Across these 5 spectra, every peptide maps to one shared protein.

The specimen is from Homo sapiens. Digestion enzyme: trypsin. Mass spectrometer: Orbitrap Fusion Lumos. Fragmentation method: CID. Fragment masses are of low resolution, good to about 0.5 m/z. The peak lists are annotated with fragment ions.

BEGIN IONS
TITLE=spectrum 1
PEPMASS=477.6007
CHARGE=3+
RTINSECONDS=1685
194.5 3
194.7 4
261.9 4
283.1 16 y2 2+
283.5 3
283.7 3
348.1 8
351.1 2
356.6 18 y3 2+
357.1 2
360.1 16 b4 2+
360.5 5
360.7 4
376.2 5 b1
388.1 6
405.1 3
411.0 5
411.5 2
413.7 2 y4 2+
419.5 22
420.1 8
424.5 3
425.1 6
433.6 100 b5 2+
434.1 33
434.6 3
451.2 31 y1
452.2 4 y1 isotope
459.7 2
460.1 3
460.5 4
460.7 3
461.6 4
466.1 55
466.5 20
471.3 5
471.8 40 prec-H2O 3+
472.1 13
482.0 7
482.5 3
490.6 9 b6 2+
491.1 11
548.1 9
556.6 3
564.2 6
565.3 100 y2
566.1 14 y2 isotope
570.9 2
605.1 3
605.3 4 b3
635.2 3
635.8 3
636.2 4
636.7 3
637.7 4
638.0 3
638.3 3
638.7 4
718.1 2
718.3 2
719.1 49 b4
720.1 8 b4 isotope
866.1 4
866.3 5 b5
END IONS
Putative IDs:
1. [TMTpro]-ADNNFNK[TMTpro], confident, 98%

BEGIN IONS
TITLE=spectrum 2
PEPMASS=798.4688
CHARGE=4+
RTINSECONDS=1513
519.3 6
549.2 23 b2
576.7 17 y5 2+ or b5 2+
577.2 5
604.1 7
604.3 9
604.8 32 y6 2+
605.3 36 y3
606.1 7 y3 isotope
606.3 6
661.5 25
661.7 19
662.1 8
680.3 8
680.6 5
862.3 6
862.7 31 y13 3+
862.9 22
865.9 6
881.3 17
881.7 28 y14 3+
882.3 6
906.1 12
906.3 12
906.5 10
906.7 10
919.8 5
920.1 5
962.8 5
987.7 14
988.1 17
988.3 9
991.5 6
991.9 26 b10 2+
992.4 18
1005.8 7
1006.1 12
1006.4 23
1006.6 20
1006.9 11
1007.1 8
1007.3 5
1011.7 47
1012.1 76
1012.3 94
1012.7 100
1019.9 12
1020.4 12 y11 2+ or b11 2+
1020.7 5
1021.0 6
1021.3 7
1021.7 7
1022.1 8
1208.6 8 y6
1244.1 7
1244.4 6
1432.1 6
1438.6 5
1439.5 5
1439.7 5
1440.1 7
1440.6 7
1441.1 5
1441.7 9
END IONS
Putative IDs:
1. [TMTpro]-EDGNK[TMTpro]PGK[TMTpro]EDGNK[TMTpro]PGK[TMTpro], confident, 99%

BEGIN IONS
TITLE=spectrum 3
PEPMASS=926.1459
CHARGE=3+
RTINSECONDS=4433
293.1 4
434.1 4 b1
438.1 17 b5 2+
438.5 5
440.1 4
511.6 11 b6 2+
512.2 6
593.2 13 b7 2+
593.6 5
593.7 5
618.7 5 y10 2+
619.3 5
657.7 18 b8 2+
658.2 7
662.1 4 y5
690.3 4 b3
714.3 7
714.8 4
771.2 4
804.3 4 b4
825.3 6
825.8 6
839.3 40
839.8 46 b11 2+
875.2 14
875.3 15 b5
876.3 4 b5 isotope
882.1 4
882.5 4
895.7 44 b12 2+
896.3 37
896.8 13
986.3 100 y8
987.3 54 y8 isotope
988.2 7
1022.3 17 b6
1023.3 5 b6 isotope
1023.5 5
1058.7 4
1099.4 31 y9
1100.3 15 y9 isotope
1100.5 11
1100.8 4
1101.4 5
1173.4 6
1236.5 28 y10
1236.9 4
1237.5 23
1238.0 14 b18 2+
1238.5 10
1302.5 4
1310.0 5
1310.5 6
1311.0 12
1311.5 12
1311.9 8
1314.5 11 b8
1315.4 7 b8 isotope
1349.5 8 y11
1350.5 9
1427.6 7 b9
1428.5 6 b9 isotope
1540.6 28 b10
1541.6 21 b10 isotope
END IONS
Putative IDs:
1. [TMTpro]-EQQNAFYEILHLPNLTEEQR, confident, 99%

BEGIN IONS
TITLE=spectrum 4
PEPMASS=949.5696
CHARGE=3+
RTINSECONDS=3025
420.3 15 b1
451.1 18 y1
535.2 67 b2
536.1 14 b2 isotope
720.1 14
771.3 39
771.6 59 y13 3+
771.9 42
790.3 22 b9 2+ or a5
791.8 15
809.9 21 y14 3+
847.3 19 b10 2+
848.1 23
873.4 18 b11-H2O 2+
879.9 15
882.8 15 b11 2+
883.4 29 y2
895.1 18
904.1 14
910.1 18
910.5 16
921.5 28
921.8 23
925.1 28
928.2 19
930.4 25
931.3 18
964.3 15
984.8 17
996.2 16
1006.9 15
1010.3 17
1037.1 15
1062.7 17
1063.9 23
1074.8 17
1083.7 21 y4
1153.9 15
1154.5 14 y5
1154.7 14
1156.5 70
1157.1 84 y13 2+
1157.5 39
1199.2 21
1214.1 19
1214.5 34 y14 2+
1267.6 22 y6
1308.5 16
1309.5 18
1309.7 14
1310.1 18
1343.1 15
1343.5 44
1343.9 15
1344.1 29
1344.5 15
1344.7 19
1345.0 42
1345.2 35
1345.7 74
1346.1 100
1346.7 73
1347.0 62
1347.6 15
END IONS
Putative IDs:
1. [TMTpro]-DDPSVSK[TMTpro]EILAEAK[TMTpro]K[TMTpro], probable, 95%

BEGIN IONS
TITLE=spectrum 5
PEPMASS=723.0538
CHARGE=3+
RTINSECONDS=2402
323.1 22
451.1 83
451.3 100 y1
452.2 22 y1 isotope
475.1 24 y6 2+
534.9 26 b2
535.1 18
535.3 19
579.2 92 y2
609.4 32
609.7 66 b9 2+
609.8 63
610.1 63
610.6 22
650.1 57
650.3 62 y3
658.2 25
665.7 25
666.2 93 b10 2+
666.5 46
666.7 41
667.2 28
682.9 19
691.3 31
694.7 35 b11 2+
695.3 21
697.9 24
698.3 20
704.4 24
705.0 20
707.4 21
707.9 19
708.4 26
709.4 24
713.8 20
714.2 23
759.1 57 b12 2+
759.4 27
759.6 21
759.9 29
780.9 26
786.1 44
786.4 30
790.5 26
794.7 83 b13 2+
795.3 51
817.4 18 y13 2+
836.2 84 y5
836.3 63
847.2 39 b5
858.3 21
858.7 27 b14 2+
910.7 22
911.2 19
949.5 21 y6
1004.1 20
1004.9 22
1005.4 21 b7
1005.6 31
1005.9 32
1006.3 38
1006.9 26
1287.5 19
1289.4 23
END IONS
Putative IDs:
1. [TMTpro]-DDPSQSANVLGEAQK[TMTpro], confident, 99%

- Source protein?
  Immunoglobulin G-binding protein A (spa, P38507, Staphylococcus aureus).

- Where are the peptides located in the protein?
  DDPSQSANVLGEAQK (70-84), ADNNFNK (154-160), EQQNAFYEILHLPNLTEEQR (277-296), DDPSVSKEILAEAKK (305-319), EDGNKPGKEDGNKPGK (337-352).

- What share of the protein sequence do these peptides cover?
  73 of 508 residues, which is 14%.